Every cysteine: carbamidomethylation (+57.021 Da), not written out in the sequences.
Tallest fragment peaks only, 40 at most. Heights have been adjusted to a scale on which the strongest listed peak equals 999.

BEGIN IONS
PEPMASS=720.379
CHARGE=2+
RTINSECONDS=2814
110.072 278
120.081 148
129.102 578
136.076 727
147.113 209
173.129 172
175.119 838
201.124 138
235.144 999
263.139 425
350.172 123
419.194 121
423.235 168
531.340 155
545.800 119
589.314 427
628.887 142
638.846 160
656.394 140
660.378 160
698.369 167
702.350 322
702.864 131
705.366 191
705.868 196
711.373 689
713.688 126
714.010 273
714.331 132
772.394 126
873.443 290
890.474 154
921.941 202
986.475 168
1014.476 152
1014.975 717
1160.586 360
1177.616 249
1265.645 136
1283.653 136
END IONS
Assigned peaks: 175.119 y1 +R | 531.340 y4 +ISR | 660.378 y5 +E | 890.474 y7 +TE | 545.800 y9(2+) +SL | 1177.616 y10 +S | 589.314 y10(2+) | 638.846 y11(2+) +V | 263.139 b2 +YV | 350.172 b3 +S | 1265.645 b11 | 772.394 y6-NH3 | 873.443 y7-NH3 | 1160.586 y10-NH3 | 419.194 b4-H2O | 235.144 a2 | 711.373 p-H2O(2+) | 173.129 SL-CO internal | 201.124 SL internal | 136.076 immonium Y
Peptide: YVSSLTEEISRR [99%]
PTMs: none
Formula: C61H102N18O22
Calculated monoisotopic mass: 1438.7416 Da
Intensity explained: 59%
Cleavages seen: 7 of 11
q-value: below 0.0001
Source protein: Protein ERGIC-53 (Lman1, Q9D0F3)
Location: 370-381
Stretches of unproven order: S4-L5, T6-E7, I9-R11

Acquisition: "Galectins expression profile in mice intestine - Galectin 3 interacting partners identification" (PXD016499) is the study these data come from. Origin (species): Mus musculus. Protease used: trypsin. Method used for fragmentation: HCD.